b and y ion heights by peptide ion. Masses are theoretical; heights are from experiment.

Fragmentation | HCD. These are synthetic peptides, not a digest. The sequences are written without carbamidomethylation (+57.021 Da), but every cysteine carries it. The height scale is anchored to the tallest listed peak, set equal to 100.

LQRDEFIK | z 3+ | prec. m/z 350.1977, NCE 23
<pre>
1. 147.113 | 13 y1
2. 242.150 | 2 b2
3. 257.143 | 2 b4^2
4. 260.197 | 4 y2
5. 321.664 | 1 b5^2
6. 404.222 | 18 y6^2
7. 407.265 | 4 y3
8. 468.251 | 100 y7^2
9. 536.308 | 2 y4
10. 642.321 | 2 b5
11. 651.335 | 1 y5
12. 789.389 | 17 b6
</pre>

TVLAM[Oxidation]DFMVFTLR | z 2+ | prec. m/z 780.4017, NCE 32
<pre>
1. 175.119 | 14 y1
2. 201.123 | 100 b2
3. 288.203 | 8 y2
4. 314.207 | 41 b3
5. 385.245 | 16 b4
6. 389.251 | 19 y3
7. 536.319 | 32 y4
8. 588.283 | 8 y9^2
9. 635.388 | 26 y5
10. 647.307 | 1 b6
11. 766.428 | 15 y6
12. 913.496 | 19 y7
13. 1028.523 | 25 y8
14. 1175.559 | 46 y9
15. 1246.596 | 48 y10
16. 1359.680 | 30 y11
</pre>

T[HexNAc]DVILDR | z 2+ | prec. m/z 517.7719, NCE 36
<pre>
1. 175.119 | 79 y1
2. 290.146 | 7 y2
3. 403.230 | 16 y3
4. 516.314 | 23 y4
5. 615.382 | 100 y5
6. 730.409 | 7 y6
</pre>

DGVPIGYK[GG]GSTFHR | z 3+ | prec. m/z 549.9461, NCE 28
<pre>
1. 173.056 | 5 b2
2. 175.119 | 2 y1
3. 272.124 | 8 b3
4. 312.178 | 1 y2
5. 459.246 | 2 y3
6. 473.746 | 2 y7^2
7. 555.278 | 2 y8^2
8. 560.294 | 2 y4
9. 583.789 | 19 y9^2
10. 640.331 | 9 y10^2
11. 647.326 | 1 y5
12. 688.857 | 100 y11^2
13. 704.347 | 8 y6
14. 946.485 | 3 y7
15. 1166.570 | 8 y9
</pre>

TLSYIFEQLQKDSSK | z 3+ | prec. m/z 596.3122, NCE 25
<pre>
1. 147.113 | 2 y1
2. 161.092 | 12 y3^2
3. 215.139 | 24 b2
4. 302.171 | 4 b3
5. 321.177 | 3 y3
6. 436.204 | 1 y4
7. 467.254 | 1 y8^2
8. 531.775 | 2 y9^2
9. 564.299 | 2 y5
10. 605.309 | 14 y10^2
11. 661.851 | 15 y11^2
12. 692.357 | 2 y6
13. 743.383 | 12 y12^2
14. 786.899 | 100 y13^2
15. 805.441 | 1 y7
16. 843.441 | 3 y14^2
17. 933.500 | 1 y8
18. 1062.543 | 1 y9
19. 1209.611 | 2 y10
</pre>

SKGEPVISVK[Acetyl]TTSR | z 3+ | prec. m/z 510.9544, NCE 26
<pre>
1. 175.119 | 3 y1
2. 216.134 | 5 b2
3. 232.627 | 3 y4^2
4. 250.129 | 3 b5^2
5. 262.151 | 7 y2
6. 299.663 | 6 b6^2
7. 317.680 | 24 y5^2
8. 356.205 | 7 b7^2
9. 363.199 | 17 y3
10. 367.214 | 23 y6^2
11. 399.721 | 11 b8^2
12. 402.198 | 13 b4
13. 410.730 | 21 y7^2
14. 449.256 | 1 b9^2
15. 464.246 | 81 y4
16. 467.272 | 11 y8^2
17. 499.251 | 12 b5
18. 534.308 | 5 b10^2
19. 565.332 | 8 y10^2
20. 584.832 | 2 b11^2
21. 598.320 | 90 b6
22. 634.352 | 100 y5
23. 635.356 | 16 b12^2
24. 711.404 | 33 b7
25. 733.420 | 33 y6
26. 798.436 | 19 b8
27. 820.452 | 76 y7
28. 897.504 | 10 b9
29. 933.536 | 12 y8
30. 1067.609 | 2 b10
</pre>

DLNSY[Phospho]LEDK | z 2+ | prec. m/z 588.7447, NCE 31
<pre>
1. 147.113 | 10 y1
2. 229.118 | 38 b2
3. 262.140 | 26 y2
4. 343.161 | 8 b3
5. 391.182 | 14 y3
6. 417.668 | 3 y6^2
7. 430.193 | 2 b4
8. 474.689 | 6 y7^2
9. 504.266 | 24 y4
10. 747.296 | 29 y5
11. 834.328 | 65 y6
12. 948.371 | 100 y7
</pre>

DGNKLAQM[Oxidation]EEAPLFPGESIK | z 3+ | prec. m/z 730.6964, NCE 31
<pre>
1. 147.113 | 7 y1
2. 173.056 | 2 b2
3. 260.197 | 2 y2
4. 300.161 | 2 b6^2
5. 315.676 | 8 y6^2
6. 347.229 | 6 y3
7. 389.211 | 5 y7^2
8. 415.194 | 20 b4
9. 437.708 | 5 b8^2
10. 494.279 | 47 y9^2
11. 502.229 | 8 b9^2
12. 528.278 | 17 b5
13. 529.798 | 3 y10^2
14. 533.293 | 5 y5
15. 566.751 | 7 b10^2
16. 599.315 | 13 b6
17. 602.269 | 5 b11^2
18. 630.346 | 100 y6
19. 650.796 | 3 b12^2
20. 727.373 | 12 b7
21. 777.414 | 54 y7
22. 874.409 | 5 b8
23. 890.498 | 17 y8
24. 987.551 | 91 y9
25. 1003.451 | 7 b9
26. 1058.588 | 17 y10
27. 1132.494 | 6 b10
28. 1187.631 | 4 y11
29. 1203.531 | 17 b11
30. 1316.673 | 3 y12
</pre>

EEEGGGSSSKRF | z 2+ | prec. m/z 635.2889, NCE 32
<pre>
1. 259.092 | 32 b2
2. 322.187 | 9 y2
3. 384.704 | 9 y7^2
4. 413.214 | 14 y8^2
5. 441.725 | 40 y9^2
6. 506.246 | 43 y10^2
7. 537.314 | 9 y4
8. 552.749 | 24 b11^2
9. 570.768 | 16 y11^2
10. 624.346 | 23 y5
11. 711.378 | 20 y6
12. 768.400 | 32 y7
13. 825.421 | 33 y8
14. 882.443 | 100 y9
15. 1011.485 | 63 y10
</pre>

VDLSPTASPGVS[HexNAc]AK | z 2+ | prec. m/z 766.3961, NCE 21
<pre>
1. 147.113 | 1 y1
2. 215.103 | 8 b2
3. 328.187 | 26 b3
4. 415.219 | 100 b4
5. 512.271 | 2 b5
6. 559.290 | 54 y10^2
7. 602.806 | 17 y11^2
8. 613.319 | 2 b6
9. 659.348 | 8 y12^2
10. 664.351 | 6 y5
11. 684.356 | 12 b7
12. 771.388 | 13 b8
13. 1020.521 | 2 y9
14. 1024.531 | 11 b11
15. 1117.573 | 61 y10
16. 1204.606 | 12 y11
</pre>

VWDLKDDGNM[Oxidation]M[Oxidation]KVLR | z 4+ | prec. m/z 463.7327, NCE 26
<pre>
1. 175.119 | 5 y1
2. 286.155 | 9 b2
3. 288.203 | 5 y2
4. 387.271 | 4 y3
5. 401.182 | 7 b3
6. 405.222 | 1 y6^2
7. 446.888 | 9 y11^3
8. 462.244 | 2 y7^2
9. 484.583 | 25 y12^3
10. 490.754 | 8 y8^2
11. 515.366 | 3 y4
12. 522.925 | 59 y13^3
13. 548.268 | 8 y9^2
14. 584.952 | 100 y14^3
15. 605.781 | 22 y10^2
16. 669.829 | 14 y11^2
17. 726.371 | 9 y12^2
18. 783.884 | 6 y13^2
19. 980.502 | 1 y8
</pre>